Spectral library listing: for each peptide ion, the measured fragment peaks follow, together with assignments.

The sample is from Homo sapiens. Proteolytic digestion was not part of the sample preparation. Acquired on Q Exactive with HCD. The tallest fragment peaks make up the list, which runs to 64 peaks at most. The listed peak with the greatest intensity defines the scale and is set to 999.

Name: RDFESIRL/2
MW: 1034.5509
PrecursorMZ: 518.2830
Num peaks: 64
72.081 426
73.065 68
74.061 25
75.045 33
84.045 43 immonium E-H2O
84.081 71
86.097 498 immonium L/I
87.044 36
89.060 128
101.071 44
102.055 67 immonium E
103.039 60
104.071 38
110.072 26
112.087 30 immonium R-NH3
115.087 24
118.086 125
120.081 81 immonium F
122.081 28
129.102 97
131.070 56
132.102 135 y1
133.086 131
147.102 364
149.081 23
159.077 26
171.102 168
173.092 78
175.119 31
177.112 36
183.149 28
187.071 32
189.087 39
189.112 39
201.087 77
203.127 67
217.082 37
217.155 70
229.118 28
243.133 35
271.176 64 y2-NH3
272.135 48 b2
396.205 60
452.736 75 b7 2+
453.229 99
461.741 999
483.281 28
488.319 32 y4
488.758 42
509.280 29 prec-H2O 2+
509.771 210 prec-NH3 2+
548.245 60 b4
635.277 54 b5
638.245 28
706.314 39
720.363 31 a6
748.362 40 b6
764.429 56 y6
791.402 60
819.393 238
879.460 31 y7
890.470 48
918.469 84
976.517 32
How sure: 99%

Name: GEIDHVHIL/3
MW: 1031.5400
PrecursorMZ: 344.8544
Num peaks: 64
72.081 55 immonium V
81.070 259
83.050 71
84.045 70 immonium E-H2O
84.081 87
85.065 63
86.097 999 immonium L/I
95.086 51
102.055 125 immonium E
102.092 254
104.071 141
110.072 81 immonium H
114.565 52
119.049 102
122.081 119
123.117 838
124.039 78
129.102 48
132.102 95 y1
141.066 262
143.094 424
145.050 90
152.107 58
159.076 303 a2
162.076 59
167.106 68
184.133 153
187.071 105 b2
190.124 105
193.138 336
202.107 645
205.097 63
223.133 48
223.487 87
227.139 58
231.097 71
243.147 150
245.150 109
245.186 66 y2
260.113 163
272.149 97
284.185 164
284.683 127
293.190 76
301.655 51
302.195 201
309.685 61
324.217 48
327.082 85
334.727 84
351.218 51
367.203 107 y6 2+
384.736 101
402.212 69
423.745 122 y7 2+
434.781 57
460.217 69
485.287 106
489.219 55 int(DHVH)
585.375 59
602.305 163
685.393 81
713.337 60
733.398 47 y6
How sure: 99%

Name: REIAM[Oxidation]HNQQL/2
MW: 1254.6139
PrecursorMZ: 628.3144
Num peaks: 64
104.068 35
110.069 41 immonium H
122.079 29
127.095 91
129.100 124
129.110 29
147.099 30
166.050 25
173.089 27
187.105 24
201.087 37
201.120 31
229.115 26
242.147 38
243.131 32 y2-NH3
260.157 33 y2
343.196 23
372.740 63
399.231 22 b3
415.709 38
428.250 27
434.708 64 b7 2+
443.223 24
466.737 33
470.273 26 b4
472.252 999
472.771 507
484.740 37
498.739 128 b8 2+
500.247 76
507.254 59
517.320 35
530.773 48
531.267 44
548.770 33
554.260 31 b9-NH3 2+
562.767 137 b9 2+
564.327 34
565.312 97
571.777 33
574.316 22
577.301 26
578.305 31
583.305 75
585.314 22
587.804 67
595.803 30
596.316 159 prec-CH4SO 2+
597.312 31
599.376 56
601.309 181
610.287 28
611.320 53
616.377 46
617.305 38 b5
618.842 66
619.325 58
619.801 128 prec-NH3 2+
690.372 29 b6-CH4SO
741.432 23
754.367 48 b6
868.415 37 b7
912.416 22
996.485 26 b8
How sure: 99%

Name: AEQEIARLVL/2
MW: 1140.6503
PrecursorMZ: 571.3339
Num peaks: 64
84.045 123 immonium E-H2O
84.081 231
86.097 999 immonium L/I
90.055 43
101.071 281 immonium Q
102.055 126 immonium E
102.092 201
112.076 81
113.060 99
118.086 70
120.081 241
129.102 435
131.070 188
132.102 252 y1
136.076 631
147.102 268
149.081 143
155.082 61
159.092 63
161.092 234
173.092 322 a2
184.170 52
185.116 82
187.096 53
201.087 332 b2
203.127 61
213.159 47 y2-H2O
231.171 85 y2
240.098 72 int(EQ-H2O)
243.133 53 int(EI)
258.108 132 int(EQ)
260.197 48
281.150 107
298.155 76
329.145 112 b3
399.709 257 b7 2+
416.228 135
442.256 129
456.252 74 b8 2+
458.187 108 b4
462.288 333 y8-H2O 2+
491.790 73
500.357 94 y4
505.709 80
581.303 51
684.476 323 y6
694.387 59
698.382 235
720.356 87
793.459 50
798.410 179 b7
813.519 357 y7
827.499 298
833.450 59
861.447 264
867.423 235
883.498 67 a8
911.496 248 b8
924.561 77
941.578 253 y8
980.508 83
1010.577 66
1013.584 66
1024.516 54
How sure: 99%

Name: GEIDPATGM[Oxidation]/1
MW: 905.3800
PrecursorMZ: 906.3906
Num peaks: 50
70.066 26 immonium P
84.082 24
86.097 34 immonium L/I
97.069 30
129.102 31
159.077 28 a2
166.053 50 y1
169.097 53 int(PA)
186.124 11
187.071 63 b2
213.087 13 int(DP)
223.074 30 y2
244.129 11
252.134 28 int(PAT-H2O)
270.145 97 int(PAT)
284.124 43 int(DPA)
300.154 29 b3
324.122 172 y3
327.166 42 int(PATG)
355.162 12
367.161 12
385.171 77 int(DPAT)
395.159 23 y4
410.202 27
415.181 62 b4
424.182 12
428.215 83 y5-CH4SO
441.197 34
442.192 31
456.207 41
470.188 37
474.203 131 y5-H2O
486.219 14
492.213 999 y5
512.235 42 b5
516.227 14
543.243 24 y6-CH4SO
565.262 27 b6-H2O
571.231 47
583.273 168 b6
589.226 25 y6-H2O
607.239 146 y6
628.255 11
666.310 51 b7-H2O
684.320 255 b7
723.326 25 b8-H2O
741.341 81 b8
776.348 12
824.378 11
888.386 30
How sure: 99%

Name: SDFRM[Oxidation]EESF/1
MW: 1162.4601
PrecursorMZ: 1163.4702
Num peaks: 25
99.712 18
106.824 16
122.164 54
122.275 11
129.275 46
129.387 11
133.084 10
478.243 13 a4
506.237 18 b4
542.326 25
583.347 10
782.313 15 b6
847.357 15 b7-CH4SO
883.407 12
897.409 296 y7-CH4SO
911.347 16 b7
943.399 12 y7-H2O
952.401 18
961.409 280 y7
1013.428 22
1016.406 15
1017.541 12
1041.463 18
1099.471 999 prec-CH4SO
1145.447 31 prec-H2O
How sure: 99%